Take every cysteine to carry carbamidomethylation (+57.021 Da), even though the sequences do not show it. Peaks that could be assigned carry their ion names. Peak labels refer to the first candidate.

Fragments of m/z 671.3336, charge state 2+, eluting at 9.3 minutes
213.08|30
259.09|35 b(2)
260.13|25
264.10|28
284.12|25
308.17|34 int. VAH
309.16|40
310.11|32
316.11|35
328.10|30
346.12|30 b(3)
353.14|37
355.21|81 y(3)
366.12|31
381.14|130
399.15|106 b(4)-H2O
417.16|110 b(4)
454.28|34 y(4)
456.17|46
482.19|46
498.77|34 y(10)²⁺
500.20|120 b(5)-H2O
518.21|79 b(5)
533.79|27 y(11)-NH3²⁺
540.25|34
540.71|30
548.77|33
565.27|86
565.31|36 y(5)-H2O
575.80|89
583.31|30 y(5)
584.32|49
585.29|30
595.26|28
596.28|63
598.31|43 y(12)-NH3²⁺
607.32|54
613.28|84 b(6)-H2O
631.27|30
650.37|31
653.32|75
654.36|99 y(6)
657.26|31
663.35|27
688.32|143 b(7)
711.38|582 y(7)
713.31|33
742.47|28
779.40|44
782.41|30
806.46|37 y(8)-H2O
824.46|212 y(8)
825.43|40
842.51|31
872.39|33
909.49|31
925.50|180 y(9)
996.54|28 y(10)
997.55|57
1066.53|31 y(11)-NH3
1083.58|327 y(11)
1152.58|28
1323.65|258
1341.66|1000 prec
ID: EESATLGAEVAHK
Probability: 0.99
Modified residues: none; Formula: C56H92N16O22; Precursor mass error: -3.4 ppm; Matched intensity: 66%; Order not fixed by the main ion series: A11-K13

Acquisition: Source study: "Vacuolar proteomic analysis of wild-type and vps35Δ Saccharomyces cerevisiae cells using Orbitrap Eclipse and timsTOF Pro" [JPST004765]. The biological material was derived from Saccharomyces cerevisiae. Label-free proteomics of vacuoles isolated from wild-type and vps35Δ (retromer-deficient) Saccharomyces cerevisiae BY4741 cells harvested at stationary phase. The aim is to identify retromer cargoes that accumulate on vacuoles when retromer fails and that promote vacuolar membrane curvature linked to lipid droplet degradation. Sample details: strain: BY4741; material: isolated vacuoles; genotype: wild type; time: stationary phase. Proteins were subjected to digestion with trypsin.